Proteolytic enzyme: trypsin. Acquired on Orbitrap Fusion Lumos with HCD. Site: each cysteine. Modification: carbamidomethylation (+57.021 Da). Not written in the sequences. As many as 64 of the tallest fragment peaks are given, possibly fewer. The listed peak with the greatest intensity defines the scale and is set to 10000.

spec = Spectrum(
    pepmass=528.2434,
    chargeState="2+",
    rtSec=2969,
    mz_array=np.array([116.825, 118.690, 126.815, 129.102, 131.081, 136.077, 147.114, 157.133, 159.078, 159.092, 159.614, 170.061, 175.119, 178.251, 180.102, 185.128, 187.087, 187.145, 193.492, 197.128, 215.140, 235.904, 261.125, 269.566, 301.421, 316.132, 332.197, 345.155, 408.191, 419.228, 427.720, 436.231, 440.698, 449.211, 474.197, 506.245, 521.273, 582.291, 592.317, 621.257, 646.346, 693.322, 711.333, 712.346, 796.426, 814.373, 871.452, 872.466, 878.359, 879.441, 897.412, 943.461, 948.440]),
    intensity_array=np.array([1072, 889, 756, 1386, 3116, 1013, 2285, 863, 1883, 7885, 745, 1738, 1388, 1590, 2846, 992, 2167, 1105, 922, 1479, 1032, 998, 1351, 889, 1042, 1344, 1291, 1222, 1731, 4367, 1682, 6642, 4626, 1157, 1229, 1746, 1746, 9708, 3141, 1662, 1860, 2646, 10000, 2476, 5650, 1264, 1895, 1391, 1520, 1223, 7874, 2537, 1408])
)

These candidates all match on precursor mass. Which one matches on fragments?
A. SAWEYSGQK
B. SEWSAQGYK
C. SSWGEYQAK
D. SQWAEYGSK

SAWEYSGQK, labeled A.

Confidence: high, 99%
Identified fragments:
y6: 711.333
y5: 582.291
Imm-W: 159.092
y7: 897.412
y7-NH3 2+: 440.698
y4: 419.228
a2: 131.081
y6-H2O: 693.322
y1: 147.114
b2: 159.078
y1-H2O: 129.102
int(WE): 316.132
y3: 332.197
b4: 474.197
b3: 345.155
y7 2+: 449.211
Imm-Y: 136.077